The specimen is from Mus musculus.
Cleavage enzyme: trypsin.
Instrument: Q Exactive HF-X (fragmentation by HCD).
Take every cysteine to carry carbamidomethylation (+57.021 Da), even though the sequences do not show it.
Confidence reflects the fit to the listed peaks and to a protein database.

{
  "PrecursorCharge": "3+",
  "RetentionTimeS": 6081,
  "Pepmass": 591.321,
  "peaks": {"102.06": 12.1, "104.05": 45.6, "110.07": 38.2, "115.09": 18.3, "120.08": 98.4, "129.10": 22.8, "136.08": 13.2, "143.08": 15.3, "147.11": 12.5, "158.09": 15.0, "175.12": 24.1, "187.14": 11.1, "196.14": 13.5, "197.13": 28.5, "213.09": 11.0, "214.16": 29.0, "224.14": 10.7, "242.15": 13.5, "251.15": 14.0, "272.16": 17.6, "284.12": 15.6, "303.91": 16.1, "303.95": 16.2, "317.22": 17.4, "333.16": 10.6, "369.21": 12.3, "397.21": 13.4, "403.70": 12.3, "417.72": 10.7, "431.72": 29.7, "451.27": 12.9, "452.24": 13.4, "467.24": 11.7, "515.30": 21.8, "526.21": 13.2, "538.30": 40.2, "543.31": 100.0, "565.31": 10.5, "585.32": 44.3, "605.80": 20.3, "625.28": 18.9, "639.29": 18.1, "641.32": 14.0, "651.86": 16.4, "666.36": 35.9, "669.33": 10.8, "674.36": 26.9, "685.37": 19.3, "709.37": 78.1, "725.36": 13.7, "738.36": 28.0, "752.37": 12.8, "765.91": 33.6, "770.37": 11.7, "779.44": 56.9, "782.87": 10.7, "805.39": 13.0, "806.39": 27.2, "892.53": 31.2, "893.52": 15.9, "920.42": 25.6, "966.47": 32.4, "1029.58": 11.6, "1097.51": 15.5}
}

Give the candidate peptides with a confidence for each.
1) QLLN[Deamidated]CLHIITLYNR [98%]

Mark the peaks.
709.37 y11^2, 779.44 y6, 585.32 prec-18^3, 110.07 Imm-H, 666.36 y5, 765.91 y12^2, 892.53 y7, 431.72 b7-18^2, 214.16 a2, 175.12 y1, 515.30 y8^2, 651.86 y10^2, 158.09 y1-17, 242.15 b2, 526.21 int. N[Deamidated]CLH, 136.08 Imm-Y, 1029.58 y8, 224.14 b2-18, 565.31 y4